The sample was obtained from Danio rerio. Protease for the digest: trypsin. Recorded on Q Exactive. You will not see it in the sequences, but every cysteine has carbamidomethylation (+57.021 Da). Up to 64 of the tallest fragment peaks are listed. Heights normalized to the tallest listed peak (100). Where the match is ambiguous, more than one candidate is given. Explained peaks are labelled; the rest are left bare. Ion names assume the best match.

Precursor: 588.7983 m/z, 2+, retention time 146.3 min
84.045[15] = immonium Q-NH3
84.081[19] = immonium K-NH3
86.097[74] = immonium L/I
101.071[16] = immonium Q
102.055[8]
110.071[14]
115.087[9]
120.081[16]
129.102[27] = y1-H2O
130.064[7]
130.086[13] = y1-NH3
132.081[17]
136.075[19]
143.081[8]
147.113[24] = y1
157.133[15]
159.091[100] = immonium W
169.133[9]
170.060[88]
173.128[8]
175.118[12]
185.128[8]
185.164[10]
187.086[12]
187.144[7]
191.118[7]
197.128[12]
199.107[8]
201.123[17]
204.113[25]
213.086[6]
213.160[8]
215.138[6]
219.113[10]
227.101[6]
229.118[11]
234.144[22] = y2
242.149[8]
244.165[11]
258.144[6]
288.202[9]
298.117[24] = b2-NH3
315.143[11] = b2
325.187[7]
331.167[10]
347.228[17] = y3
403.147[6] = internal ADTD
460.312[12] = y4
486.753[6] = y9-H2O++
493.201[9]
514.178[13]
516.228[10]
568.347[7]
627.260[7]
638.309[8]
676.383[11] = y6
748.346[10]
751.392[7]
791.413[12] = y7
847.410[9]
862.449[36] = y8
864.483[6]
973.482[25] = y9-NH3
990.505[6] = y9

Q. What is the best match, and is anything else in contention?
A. WQADTDLLSK (confidence 0.99)

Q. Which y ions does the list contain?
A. y1, y2, y3, y4, y6, y7, y8 and y9.